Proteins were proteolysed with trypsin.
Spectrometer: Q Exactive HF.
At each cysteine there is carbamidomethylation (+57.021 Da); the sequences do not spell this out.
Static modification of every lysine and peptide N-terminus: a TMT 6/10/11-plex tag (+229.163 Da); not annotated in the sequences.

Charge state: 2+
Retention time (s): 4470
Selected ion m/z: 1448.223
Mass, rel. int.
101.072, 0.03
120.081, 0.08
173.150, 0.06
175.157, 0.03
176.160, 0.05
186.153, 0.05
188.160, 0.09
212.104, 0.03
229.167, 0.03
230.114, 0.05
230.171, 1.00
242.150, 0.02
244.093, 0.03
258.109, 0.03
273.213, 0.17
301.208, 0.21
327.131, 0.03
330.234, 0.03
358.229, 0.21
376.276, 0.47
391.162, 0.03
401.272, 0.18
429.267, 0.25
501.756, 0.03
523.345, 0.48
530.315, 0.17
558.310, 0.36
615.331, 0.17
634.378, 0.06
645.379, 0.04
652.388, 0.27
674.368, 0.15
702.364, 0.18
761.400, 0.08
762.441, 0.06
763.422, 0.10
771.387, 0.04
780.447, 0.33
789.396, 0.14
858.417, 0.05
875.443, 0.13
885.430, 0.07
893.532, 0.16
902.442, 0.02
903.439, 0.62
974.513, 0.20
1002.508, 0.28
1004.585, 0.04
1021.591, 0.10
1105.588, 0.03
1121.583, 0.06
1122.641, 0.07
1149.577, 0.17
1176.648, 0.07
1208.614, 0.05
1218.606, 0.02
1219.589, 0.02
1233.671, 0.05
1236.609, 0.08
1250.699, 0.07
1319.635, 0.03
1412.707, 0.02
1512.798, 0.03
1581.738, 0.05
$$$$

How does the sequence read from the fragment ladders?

The precursor, m/z 1448.223 with charge state 2+, has neutral mass 2894.431 Da.

Start at 19.018 (water plus a proton) and follow the y series from the C-terminus:
y1 376.276: +357.258 = K(+229.16)
y2 523.345: +147.069 = F
y3 652.388: +129.043 = E
y4 780.447: +128.059 = Q
y5 893.532: +113.085 = L/I
y6 1021.591: +128.059 = Q
y7 1122.641: +101.050 = T
y8 1250.699: +128.058 = Q
y10 1512.798: +262.099 = a mass that would fit D + F, or M + M
Delta (MH+ - last y): 1382.64 = a stretch of undetermined residues

b series | from N-terminus | start H+ (1.007):
b1 301.208: +300.201 = A with the terminal +229.16
b2 358.229: +57.021 = G
b3 429.267: +71.038 = A
b4 558.310: +129.043 = E
b5 615.331: +57.021 = G
b6 702.364: +87.033 = S
b7 789.396: +87.032 = S
b8 903.439: +114.043 = N
b9 1002.508: +99.069 = V
b10 1149.577: +147.069 = F
b11 1236.609: +87.032 = S

b 1236.609 plus y 1512.798 differs from the neutral mass plus two protons by 147.04 = M(+15.99)

That gives AGAEGSSNVFSM[Oxidation]<262.099>QTQLQEFK; these steps do not settle the rest. L stands for leucine or isoleucine, which have the same mass.

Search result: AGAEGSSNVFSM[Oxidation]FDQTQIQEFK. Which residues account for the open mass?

The gap of 262.099 is FD, calculated 262.095.
Calculated mass 2894.416 Da; observed 2894.431 Da.

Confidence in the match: 99%
Fragment assignments:
mz,ion
101.072,Imm-Q
120.081,Imm-F
212.104,int QT-H2O
230.114,int QT
230.171,cleaved tag
242.150,int QI
244.093,int DQ
258.109,int QE
273.213,a1
301.208,b1
330.234,a2
358.229,b2
376.276,y1
391.162,int FDQ
401.272,a3
429.267,b3
523.345,y2
530.315,a4
558.310,b4
615.331,b5
634.378,y3-H2O
652.388,y3
674.368,a6
702.364,b6
761.400,a7
762.441,y4-H2O
763.422,y4-NH3
771.387,b7-H2O
780.447,y4
789.396,b7
875.443,a8
885.430,b8-H2O
893.532,y5
903.439,b8
974.513,a9
1002.508,b9
1021.591,y6
1121.583,a10
1122.641,y7
1149.577,b10
1208.614,a11
1218.606,b11-H2O
1219.589,b11-NH3
1233.671,y8-NH3
1236.609,b11
1250.699,y8
1512.798,y10
1581.738,b14-CH4SO